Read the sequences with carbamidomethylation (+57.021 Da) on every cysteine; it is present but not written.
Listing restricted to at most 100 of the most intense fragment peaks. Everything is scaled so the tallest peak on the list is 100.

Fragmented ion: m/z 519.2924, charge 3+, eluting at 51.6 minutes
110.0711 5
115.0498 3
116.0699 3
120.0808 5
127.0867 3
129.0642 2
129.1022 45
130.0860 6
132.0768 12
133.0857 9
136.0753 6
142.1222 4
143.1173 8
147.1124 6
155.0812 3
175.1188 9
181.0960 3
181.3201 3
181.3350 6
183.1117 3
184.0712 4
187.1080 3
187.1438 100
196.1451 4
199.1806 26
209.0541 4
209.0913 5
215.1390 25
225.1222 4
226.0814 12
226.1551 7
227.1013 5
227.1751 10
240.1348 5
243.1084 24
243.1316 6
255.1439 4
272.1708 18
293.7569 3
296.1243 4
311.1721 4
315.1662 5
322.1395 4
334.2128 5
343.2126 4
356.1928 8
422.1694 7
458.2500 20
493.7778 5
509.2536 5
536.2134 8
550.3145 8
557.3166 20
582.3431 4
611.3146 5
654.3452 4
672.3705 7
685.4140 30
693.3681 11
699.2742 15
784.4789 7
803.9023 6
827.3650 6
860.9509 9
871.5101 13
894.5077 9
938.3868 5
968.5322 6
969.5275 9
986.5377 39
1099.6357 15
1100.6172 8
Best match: TLNQIDSVKVWPR 99%
Mods: none; Molecular formula: C70H114N20O20; Theoretical neutral mass: 1554.8518 Da; Source protein: Alpha-2-HS-glycoprotein (AHSG, P12763); Species: Bos taurus; Measured neutral mass: 1554.855 Da; Peptide ends: one end was not made by the enzyme
Peaks accounted for: {"175.1188": "y1", "187.1080": "int. SV", "187.1438": "a2", "215.1390": "b2", "243.1084": "int. NQ", "255.1439": "y2-NH3", "272.1708": "y2", "311.1721": "b3-H2O", "343.2126": "y5^2+", "356.1928": "int. LNQ", "458.2500": "y3", "493.7778": "y8^2+", "550.3145": "y9^2+", "557.3166": "y4", "685.4140": "y5", "784.4789": "y6", "871.5101": "y7", "968.5322": "y8-H2O", "986.5377": "y8", "1099.6357": "y9"}

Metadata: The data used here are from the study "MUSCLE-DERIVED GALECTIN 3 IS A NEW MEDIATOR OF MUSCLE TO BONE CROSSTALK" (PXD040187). Source species: Mus musculus. The protein sample was treated with trypsin for digestion. What were the spectra measured on? Q Exactive.